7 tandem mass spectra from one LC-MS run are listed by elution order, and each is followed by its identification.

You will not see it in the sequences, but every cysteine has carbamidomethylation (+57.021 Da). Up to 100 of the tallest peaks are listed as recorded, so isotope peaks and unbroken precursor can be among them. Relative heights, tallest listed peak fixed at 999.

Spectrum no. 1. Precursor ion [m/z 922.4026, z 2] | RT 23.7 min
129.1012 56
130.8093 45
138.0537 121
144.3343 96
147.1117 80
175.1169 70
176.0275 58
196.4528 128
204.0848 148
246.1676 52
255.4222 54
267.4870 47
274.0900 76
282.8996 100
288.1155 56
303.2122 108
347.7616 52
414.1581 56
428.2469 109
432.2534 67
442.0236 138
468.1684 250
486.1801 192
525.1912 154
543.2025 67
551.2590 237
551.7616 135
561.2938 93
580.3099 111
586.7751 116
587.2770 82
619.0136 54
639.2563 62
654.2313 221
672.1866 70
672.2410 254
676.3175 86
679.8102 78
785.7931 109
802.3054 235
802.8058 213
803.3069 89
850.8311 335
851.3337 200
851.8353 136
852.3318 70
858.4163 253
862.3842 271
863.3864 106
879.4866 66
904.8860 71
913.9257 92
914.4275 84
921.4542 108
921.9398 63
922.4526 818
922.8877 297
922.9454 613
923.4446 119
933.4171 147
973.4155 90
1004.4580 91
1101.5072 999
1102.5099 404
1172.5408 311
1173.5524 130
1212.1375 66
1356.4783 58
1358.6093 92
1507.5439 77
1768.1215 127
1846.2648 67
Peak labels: 1101.5072 -> y10, 1102.5099 -> y10+i, 1172.5408 -> y11, 862.3842 -> y7, 672.2410 -> b7, 468.1684 -> b5-H2O, 551.2590 -> y10^2, 654.2313 -> b7-H2O, 486.1801 -> b5, 525.1912 -> b6-H2O, 933.4171 -> y8, 551.7616 -> y10^2+i, 1173.5524 -> y11+i, 586.7751 -> y11^2, 303.2122 -> y2, 863.3864 -> y7+i, 561.2938 -> y4, 1358.6093 -> y13, 1004.4580 -> y9, 676.3175 -> y5, 587.2770 -> y11^2+i, 147.1117 -> y1, 679.8102 -> y13^2, 543.2025 -> b6, 432.2534 -> y3, 129.1012 -> y1-H2O, 288.1155 -> internal TGE
Matches:
1. [-17.0265]-QESGTGEAPAAGEDEERK, 0.99
Molecular formula: C73H114N22O34; Cleavages seen: 12 of 17; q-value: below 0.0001; Order not shown by the fragments: Q1-T5, G12-E13

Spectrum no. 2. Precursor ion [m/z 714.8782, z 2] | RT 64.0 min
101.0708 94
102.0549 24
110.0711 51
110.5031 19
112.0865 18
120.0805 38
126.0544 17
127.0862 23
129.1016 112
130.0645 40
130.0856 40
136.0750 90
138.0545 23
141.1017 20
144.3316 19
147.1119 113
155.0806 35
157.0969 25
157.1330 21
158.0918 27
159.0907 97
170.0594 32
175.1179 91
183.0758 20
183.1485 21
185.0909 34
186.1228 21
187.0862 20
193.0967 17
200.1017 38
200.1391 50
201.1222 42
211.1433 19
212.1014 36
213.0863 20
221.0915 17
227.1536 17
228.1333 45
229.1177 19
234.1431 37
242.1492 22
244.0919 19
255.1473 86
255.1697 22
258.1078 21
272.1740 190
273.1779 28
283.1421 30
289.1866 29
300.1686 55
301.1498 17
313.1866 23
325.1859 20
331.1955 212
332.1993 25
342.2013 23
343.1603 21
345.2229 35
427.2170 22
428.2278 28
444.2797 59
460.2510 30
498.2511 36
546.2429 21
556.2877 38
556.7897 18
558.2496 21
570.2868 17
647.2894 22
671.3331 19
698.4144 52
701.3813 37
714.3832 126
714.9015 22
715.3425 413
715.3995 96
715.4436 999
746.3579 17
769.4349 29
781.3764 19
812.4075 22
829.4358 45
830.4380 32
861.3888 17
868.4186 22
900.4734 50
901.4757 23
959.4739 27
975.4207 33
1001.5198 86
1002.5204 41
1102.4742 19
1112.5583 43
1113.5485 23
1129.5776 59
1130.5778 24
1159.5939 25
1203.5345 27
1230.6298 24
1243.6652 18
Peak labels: 331.1955 -> y3, 272.1740 -> a2, 147.1119 -> y1, 129.1016 -> y1-H2O, 159.0907 -> imm. W, 101.0708 -> imm. Q, 1001.5198 -> y9, 1129.5776 -> y10, 444.2797 -> y4, 300.1686 -> b2, 900.4734 -> y8, 829.4358 -> y7, 1112.5583 -> y10-NH3, 1002.5204 -> y9+i, 130.0856 -> y1-NH3, 556.2877 -> y10-H2O^2, 701.3813 -> y6, 234.1431 -> y2, 830.4380 -> y7+i, 428.2278 -> b3, 273.1779 -> a2+i, 332.1993 -> y3+i, 1130.5778 -> y10+i, 102.0549 -> imm. E, 313.1866 -> y3-H2O, 901.4757 -> y8+i, 812.4075 -> y7-NH3, 556.7897 -> y10-H2O^2+i, 301.1498 -> internal QTA
Matches:
1. WLQTAQEQLPSK, 0.99
Molecular formula: C64H101N17O20; Cleavages seen: 9 of 11; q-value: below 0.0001; Order not shown by the fragments: W1-L2, E7-Q8
Probable co-eluting peptide: NIDINDVTPNCR [z=2] - 175.1179 -> y1, 228.1333 -> b2, 343.1603 -> b3, 546.2429 -> y4, 570.2868 -> b5, 647.2894 -> y5, 746.3579 -> y6, 861.3888 -> y7, 975.4207 -> y8, 1203.5345 -> y10

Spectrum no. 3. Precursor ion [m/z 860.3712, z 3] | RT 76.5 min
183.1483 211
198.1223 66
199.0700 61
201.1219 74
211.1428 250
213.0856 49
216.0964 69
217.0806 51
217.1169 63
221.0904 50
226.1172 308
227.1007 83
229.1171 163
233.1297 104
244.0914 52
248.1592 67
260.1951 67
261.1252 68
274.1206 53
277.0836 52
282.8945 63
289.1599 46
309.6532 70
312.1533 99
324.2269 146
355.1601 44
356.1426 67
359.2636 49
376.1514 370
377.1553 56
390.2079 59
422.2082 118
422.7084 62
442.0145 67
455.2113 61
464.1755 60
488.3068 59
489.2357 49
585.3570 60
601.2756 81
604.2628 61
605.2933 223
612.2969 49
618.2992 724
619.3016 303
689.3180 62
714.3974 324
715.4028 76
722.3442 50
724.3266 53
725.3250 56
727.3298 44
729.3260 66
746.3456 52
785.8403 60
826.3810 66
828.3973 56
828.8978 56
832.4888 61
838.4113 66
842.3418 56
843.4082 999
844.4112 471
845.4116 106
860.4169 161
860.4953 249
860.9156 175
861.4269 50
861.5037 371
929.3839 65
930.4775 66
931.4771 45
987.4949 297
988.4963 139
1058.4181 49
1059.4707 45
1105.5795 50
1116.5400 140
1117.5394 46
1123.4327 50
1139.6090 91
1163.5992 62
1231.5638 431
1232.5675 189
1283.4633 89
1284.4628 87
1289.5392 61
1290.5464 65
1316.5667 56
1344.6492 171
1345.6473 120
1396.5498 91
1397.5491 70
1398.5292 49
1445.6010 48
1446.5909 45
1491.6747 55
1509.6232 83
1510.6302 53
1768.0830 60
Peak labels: 843.4082 -> y7, 618.2992 -> y5, 844.4112 -> y7+i, 619.3016 -> y5+i, 422.2082 -> y7^2, 845.4116 -> y7+2i, 601.2756 -> y5-NH3, 309.6532 -> y5^2, 261.1252 -> y4^2, 729.3260 -> y6-NH3, 826.3810 -> y7-NH3, 1290.5464 -> b13, 422.7084 -> y7^2+i, 1289.5392 -> y11, 464.1755 -> b5, 785.8403 -> y14-H2O^2, 390.2079 -> y3, 612.2969 -> internal PTNEGL, 289.1599 -> y2, 355.1601 -> internal EPQ
Matches:
1. GDSGFQSPTNEGLDDSEPQPMTNR, 0.90
Molecular formula: C104H159N31O44S; Cleavages seen: 7 of 23; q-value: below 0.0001; Order not shown by the fragments: G1-F5, Q6-L13, D14-E17, P18-Q19, N23-R24
Probable co-eluting peptide: VEM[+15.9949]IDEGSEPEEVIK [z=2] - 229.1171 -> b2, 260.1951 -> y2, 359.2636 -> y3, 376.1514 -> b3, 488.3068 -> y4, 489.2357 -> b4, 604.2628 -> b5, 714.3974 -> y6, 930.4775 -> y8, 987.4949 -> y9, 1116.5400 -> y10, 1231.5638 -> y11, 1344.6492 -> y12, 1491.6747 -> y13

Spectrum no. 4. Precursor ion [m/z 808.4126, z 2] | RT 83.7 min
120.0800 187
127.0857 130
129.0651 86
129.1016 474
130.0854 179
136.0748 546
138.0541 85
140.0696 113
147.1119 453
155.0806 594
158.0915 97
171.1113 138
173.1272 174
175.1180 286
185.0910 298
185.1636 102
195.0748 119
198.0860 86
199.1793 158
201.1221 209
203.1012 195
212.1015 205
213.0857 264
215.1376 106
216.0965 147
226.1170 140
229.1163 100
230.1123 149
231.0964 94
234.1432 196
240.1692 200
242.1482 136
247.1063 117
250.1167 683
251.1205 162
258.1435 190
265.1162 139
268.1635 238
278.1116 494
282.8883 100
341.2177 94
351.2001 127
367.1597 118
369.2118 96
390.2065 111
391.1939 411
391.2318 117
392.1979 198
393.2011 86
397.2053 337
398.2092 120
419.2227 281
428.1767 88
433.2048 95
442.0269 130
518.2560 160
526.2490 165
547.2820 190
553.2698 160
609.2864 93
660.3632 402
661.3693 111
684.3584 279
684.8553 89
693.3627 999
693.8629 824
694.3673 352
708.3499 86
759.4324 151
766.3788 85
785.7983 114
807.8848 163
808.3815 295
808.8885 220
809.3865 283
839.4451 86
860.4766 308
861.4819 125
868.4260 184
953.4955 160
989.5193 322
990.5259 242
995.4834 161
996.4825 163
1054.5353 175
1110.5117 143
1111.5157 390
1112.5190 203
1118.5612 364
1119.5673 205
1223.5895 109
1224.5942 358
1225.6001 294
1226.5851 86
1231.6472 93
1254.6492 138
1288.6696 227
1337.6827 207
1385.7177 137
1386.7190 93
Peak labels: 693.3627 -> y13^2, 693.8629 -> y13^2+i, 129.1016 -> y1-H2O, 147.1119 -> y1, 660.3632 -> y6, 1118.5612 -> y10, 694.3673 -> y13^2+2i, 397.2053 -> internal PGLE, 989.5193 -> y9, 860.4766 -> y8, 419.2227 -> y4, 684.3584 -> y13-H2O^2, 213.0857 -> b2-H2O, 990.5259 -> y9+i, 268.1635 -> internal PGL, 1288.6696 -> y12, 1119.5673 -> y10+i, 234.1432 -> y2, 203.1012 -> a2, 547.2820 -> y5, 130.0854 -> y1-NH3, 526.2490 -> internal PGLEE, 759.4324 -> y7, 1385.7177 -> y13, 861.4819 -> y8+i, 398.2092 -> internal PGLE+i, 367.1597 -> b4-H2O, 661.3693 -> y6+i, 369.2118 -> internal TPGL, 341.2177 -> internal VLQ, 231.0964 -> b2, 609.2864 -> b6-H2O, 1386.7190 -> y13+i, 1231.6472 -> y11, 684.8553 -> y13-H2O^2+i
Matches:
1. ETPGLEETVLQNASK, 0.99
Molecular formula: C68H114N18O27; Cleavages seen: 12 of 14; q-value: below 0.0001; Order not shown by the fragments: E1-T2, N12-A13
Probable co-eluting peptide: NYILDQTNVYGSAR [z=2] - 175.1180 -> y1, 278.1116 -> b2, 390.2065 -> y4, 391.1939 -> b3, 553.2698 -> y5, 766.3788 -> y7, 995.4834 -> y9, 1110.5117 -> y10, 1223.5895 -> y11

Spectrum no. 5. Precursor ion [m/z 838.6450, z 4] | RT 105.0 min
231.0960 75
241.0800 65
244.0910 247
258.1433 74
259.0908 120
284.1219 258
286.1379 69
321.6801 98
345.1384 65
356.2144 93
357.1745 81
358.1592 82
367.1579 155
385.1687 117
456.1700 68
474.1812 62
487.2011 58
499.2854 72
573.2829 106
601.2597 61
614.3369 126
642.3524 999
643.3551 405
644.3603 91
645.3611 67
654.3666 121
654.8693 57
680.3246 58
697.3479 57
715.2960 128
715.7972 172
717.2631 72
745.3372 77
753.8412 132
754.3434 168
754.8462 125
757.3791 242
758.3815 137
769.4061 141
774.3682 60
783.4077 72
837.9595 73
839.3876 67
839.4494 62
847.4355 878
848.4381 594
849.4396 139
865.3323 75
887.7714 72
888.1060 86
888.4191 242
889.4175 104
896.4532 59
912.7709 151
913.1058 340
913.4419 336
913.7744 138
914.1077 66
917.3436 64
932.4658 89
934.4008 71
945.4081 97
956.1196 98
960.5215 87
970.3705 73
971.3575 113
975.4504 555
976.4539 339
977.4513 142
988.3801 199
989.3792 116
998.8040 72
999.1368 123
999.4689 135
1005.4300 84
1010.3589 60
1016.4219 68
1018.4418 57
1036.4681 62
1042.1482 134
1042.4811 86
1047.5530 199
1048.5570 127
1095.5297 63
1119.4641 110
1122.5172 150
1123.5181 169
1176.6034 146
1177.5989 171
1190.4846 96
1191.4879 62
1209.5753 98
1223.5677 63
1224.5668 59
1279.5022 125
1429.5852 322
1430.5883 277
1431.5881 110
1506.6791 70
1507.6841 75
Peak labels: 913.1058 -> y25^3+i, 913.4419 -> y25^3+2i, 1429.5852 -> y13, 1430.5883 -> y13+i, 715.7972 -> y13^2+i, 912.7709 -> y25^3, 913.7744 -> y25^3+3i, 999.4689 -> y27^3+2i, 715.2960 -> y13^2, 999.1368 -> y27^3+i, 1431.5881 -> y13+2i, 945.4081 -> y9, 358.1592 -> b3, 258.1433 -> y2-H2O, 998.8040 -> y27^3, 1223.5677 -> b22-H2O^2, 487.2011 -> b4
Matches:
1. DLEEEPEDDRGLILGKLPEEEGPGEAEEEK, 0.90
Molecular formula: C141H223N35O59; Cleavages seen: 5 of 29; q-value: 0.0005; Order not shown by the fragments: D1-E3, P6-L17, P18-E21, G22-K30
Probable co-eluting peptide: DGILCNACCPGWVR [z=2] - 286.1379 -> b3, 614.3369 -> y5, 774.3682 -> y6, 934.4008 -> y7, 1005.4300 -> y8, 1279.5022 -> y10

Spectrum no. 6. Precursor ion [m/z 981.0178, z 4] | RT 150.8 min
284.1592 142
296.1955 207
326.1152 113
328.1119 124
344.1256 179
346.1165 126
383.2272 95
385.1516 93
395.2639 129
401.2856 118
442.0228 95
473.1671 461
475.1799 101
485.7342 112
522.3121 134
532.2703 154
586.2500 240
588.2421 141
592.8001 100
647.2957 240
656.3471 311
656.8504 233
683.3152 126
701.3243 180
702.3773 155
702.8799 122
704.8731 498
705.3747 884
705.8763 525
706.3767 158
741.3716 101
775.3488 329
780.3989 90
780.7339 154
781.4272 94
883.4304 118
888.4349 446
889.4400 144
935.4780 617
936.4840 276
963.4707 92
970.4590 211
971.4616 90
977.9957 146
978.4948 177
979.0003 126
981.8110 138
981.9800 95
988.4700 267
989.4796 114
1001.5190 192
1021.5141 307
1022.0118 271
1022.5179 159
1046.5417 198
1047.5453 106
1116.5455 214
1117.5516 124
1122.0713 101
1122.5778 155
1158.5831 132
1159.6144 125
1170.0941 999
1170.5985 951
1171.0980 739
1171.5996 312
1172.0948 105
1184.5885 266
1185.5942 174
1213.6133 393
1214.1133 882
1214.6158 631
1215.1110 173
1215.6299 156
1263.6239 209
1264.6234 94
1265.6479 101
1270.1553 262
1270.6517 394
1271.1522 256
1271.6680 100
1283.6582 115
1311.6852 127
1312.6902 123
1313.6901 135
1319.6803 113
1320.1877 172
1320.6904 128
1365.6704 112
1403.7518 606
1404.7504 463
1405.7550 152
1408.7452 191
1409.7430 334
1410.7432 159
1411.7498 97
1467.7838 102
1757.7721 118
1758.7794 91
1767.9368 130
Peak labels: 1170.0941 -> y20^2, 1170.5985 -> y20^2+i, 1214.1133 -> y21^2+i, 1171.0980 -> y20^2+2i, 1214.6158 -> y21^2+2i, 1403.7518 -> y11, 1404.7504 -> y11+i, 1270.6517 -> y22^2+i, 1213.6133 -> y21^2, 1409.7430 -> y25-H2O^2, 1171.5996 -> y20^2+3i, 1021.5141 -> y17^2, 1022.0118 -> y17^2+i, 988.4700 -> b9, 1184.5885 -> b11, 1270.1553 -> y22^2, 1271.1522 -> y22^2+2i, 970.4590 -> b9-H2O, 296.1955 -> internal PVV, 1046.5417 -> y8, 701.3243 -> b6, 978.4948 -> y16^2+i, 1185.5942 -> b11+i, 1215.1110 -> y21^2+3i, 1320.1877 -> y23^2+i, 1022.5179 -> y17^2+2i, 702.3773 -> y11^2, 780.7339 -> y20^3+i, 1405.7550 -> y11+2i, 977.9957 -> y16^2, 284.1592 -> internal SPV, 588.2421 -> b5, 395.2639 -> internal PVVV, 1320.6904 -> y23^2+2i, 346.1165 -> internal CGQ, 683.3152 -> b6-H2O, 979.0003 -> y16^2+2i, 1159.6144 -> y9, 702.8799 -> y11^2+i, 401.2856 -> y3, 883.4304 -> b8-H2O, 1283.6582 -> b12, 989.4796 -> b9+i, 1319.6803 -> y23^2, 1047.5453 -> y8+i, 1265.6479 -> b12-H2O, 383.2272 -> internal SPVV, 781.4272 -> y6, 385.1516 -> b3-H2O, 971.4616 -> b9-H2O+i, 780.3989 -> y20^3
Matches:
1. ELCGQLSLSPVVVISPSLSGMYSLPFLHQHQDLIR, 0.99
Molecular formula: C176H282N46O51S2; Cleavages seen: 15 of 34; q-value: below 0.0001; Order not shown by the fragments: E1-Q5, S7-S9, P10-V11, P16-L18, G20-L24, P25-F26, H28-Q29, H30-D32, L33-R35

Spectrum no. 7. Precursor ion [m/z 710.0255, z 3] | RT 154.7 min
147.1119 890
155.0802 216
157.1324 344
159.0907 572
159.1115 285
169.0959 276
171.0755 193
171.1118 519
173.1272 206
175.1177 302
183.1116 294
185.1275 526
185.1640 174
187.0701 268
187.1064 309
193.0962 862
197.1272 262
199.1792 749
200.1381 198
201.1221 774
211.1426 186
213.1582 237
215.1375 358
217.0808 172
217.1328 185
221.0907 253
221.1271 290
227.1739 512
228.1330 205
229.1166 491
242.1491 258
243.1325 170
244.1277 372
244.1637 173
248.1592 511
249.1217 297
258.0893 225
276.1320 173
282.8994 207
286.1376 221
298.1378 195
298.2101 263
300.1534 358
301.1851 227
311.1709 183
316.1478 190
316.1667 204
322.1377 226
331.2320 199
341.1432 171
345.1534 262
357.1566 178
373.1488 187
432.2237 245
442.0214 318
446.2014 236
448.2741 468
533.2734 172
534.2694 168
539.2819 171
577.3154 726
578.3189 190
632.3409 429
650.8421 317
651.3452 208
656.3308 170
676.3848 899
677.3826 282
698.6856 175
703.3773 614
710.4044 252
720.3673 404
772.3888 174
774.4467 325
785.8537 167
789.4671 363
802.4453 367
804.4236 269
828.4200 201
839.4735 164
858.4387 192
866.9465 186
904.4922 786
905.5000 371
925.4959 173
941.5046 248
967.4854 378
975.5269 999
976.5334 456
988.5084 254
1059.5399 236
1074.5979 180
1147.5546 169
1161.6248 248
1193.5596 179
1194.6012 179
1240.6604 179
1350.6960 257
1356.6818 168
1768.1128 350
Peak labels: 975.5269 -> y9, 676.3848 -> y6, 147.1119 -> y1, 193.0962 -> a2, 904.4922 -> y8, 577.3154 -> y5, 159.0907 -> imm. W, 248.1592 -> y2, 448.2741 -> y4, 976.5334 -> y9+i, 905.5000 -> y8+i, 789.4671 -> y7, 300.1534 -> internal ADL, 677.3826 -> y6+i, 345.1534 -> internal SWA, 242.1491 -> internal AIG, 221.0907 -> b2, 1161.6248 -> y11, 446.2014 -> internal TSWA, 322.1377 -> b3, 286.1376 -> internal VAD, 298.1378 -> internal VES-H2O, 316.1478 -> internal VES, 578.3189 -> y5+i, 1074.5979 -> y10
Matches:
1. GYTSWAIGMSVADLVESITK, 0.99
Molecular formula: C95H150N22O31S; Cleavages seen: 12 of 19; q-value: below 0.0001; Order not shown by the fragments: G1-Y2, S4-M9, S17-I18

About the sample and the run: The sample under study is from Sparus aurata. Sample conditions: material: skin mucus; treatment: hypoxia. Peptides were generated by digestion with trypsin. Instrument: Q Exactive.